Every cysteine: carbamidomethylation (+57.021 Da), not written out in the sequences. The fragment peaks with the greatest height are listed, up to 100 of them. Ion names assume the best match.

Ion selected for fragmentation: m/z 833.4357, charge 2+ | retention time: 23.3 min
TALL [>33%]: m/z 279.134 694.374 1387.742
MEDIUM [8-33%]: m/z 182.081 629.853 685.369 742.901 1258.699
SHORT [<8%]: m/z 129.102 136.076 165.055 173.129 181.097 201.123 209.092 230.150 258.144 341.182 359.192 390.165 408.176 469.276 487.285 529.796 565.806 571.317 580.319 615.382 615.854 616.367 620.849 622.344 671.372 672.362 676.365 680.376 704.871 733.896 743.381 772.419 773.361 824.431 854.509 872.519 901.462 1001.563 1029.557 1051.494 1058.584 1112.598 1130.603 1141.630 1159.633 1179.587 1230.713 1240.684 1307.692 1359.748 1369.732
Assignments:
y1 182.081
y2 279.134
y3 408.176
y9 1051.494
y10 1179.587
y11 1307.692
y12 2+ 704.871
b3 258.144
b4 359.192
b5 487.285
b6 615.382
b8 872.519
b10 1058.584
b10 2+ 529.796
b11 1159.633
b11 2+ 580.319
b12 1258.699
b12 2+ 629.853
b13 1387.742
b13 2+ 694.374
b14 2+ 742.901
y3-H2O 390.165
b4-H2O 341.182
b5-H2O 469.276
b8-H2O 854.509
b11-H2O 1141.630
b11-H2O 2+ 571.317
b12-H2O 1240.684
b12-H2O 2+ 620.849
b13-H2O 1369.732
b13-H2O 2+ 685.369
b14-H2O 2+ 733.896
a3 230.150
a13 1359.748
parent-H2O 2+ 824.431
int TV-CO 173.129
int TV 201.123
imm. Y 136.076
Likeliest peptide: SGLTKKKEGETVEPY (confident)
Formula: C73H120N18O26
Cleavages seen: 10 of 14
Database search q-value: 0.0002
Measured neutral mass: 1664.857 Da
Stretches of unproven order: S1-L3, K7-E8, G9-E10

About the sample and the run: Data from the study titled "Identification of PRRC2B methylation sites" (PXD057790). Sample origin: Homo sapiens. Sample details: strain: HEK 293T; extract: chymotrypsin digest. Protease used: chymotrypsin. Acquisition: HCD on Q Exactive.